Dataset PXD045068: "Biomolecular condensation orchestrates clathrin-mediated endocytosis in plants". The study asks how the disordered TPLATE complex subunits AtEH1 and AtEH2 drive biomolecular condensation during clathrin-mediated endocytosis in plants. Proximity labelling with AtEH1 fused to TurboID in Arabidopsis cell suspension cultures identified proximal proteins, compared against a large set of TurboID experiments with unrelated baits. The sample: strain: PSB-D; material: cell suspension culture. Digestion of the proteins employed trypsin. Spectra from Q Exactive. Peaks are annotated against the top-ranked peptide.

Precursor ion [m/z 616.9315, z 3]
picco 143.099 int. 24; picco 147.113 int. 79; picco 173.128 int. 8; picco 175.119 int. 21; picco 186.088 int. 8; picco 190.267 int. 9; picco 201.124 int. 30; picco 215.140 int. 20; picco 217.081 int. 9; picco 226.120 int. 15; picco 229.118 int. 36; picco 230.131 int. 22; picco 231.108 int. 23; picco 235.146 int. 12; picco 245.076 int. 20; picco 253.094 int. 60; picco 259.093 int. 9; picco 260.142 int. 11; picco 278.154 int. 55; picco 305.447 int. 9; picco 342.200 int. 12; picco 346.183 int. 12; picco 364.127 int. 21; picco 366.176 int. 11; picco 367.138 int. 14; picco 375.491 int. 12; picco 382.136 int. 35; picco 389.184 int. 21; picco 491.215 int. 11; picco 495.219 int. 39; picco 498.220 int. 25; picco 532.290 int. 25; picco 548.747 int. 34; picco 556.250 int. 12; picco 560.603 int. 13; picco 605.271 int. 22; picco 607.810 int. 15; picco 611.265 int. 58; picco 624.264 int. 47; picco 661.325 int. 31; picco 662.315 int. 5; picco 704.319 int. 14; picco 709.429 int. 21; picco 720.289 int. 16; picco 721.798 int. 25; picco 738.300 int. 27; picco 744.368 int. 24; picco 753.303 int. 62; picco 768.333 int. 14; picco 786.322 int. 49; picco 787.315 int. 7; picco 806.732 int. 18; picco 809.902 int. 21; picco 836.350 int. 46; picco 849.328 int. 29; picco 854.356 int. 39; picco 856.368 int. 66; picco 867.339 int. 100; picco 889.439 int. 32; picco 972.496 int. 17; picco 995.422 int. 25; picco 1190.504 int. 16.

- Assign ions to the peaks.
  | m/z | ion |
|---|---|
| 147.11 | y1 |
| 217.08 | internal ES |
| 245.08 | internal DE |
| 253.09 | b2 |
| 259.09 | internal EE |
| 260.14 | y2-H2O |
| 278.15 | y2 |
| 364.13 | b3-H2O |
| 382.14 | b3 |
| 389.18 | y3-H2O |
| 495.22 | b4 |
| 498.22 | y8++ |
| 548.75 | y9++ |
| 556.25 | b9++ |
| 611.27 | p-NH3+++ |
| 624.26 | b5 |
| 720.29 | y6-H2O |
| 721.80 | b12++ |
| 738.30 | y6 |
| 753.30 | b6 |
| 786.32 | b13++ |
| 836.35 | b7-H2O |
| 849.33 | y7-H2O |
| 854.36 | b7 |
| 856.37 | y14++ |
| 867.34 | y7 |
| 995.42 | y8 |

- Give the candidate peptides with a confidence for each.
  HDELEETKEESDEMK
P(correct): 99%
Alternatives: -

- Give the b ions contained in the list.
  b2, b3, b4, b5, b6, b7, b9, b12 and b13.

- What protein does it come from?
  Auxilin-like protein 1 (AUL1, Q9FWS1), residues 1016 to 1030; the same sequence is also encoded elsewhere (other genes: 4).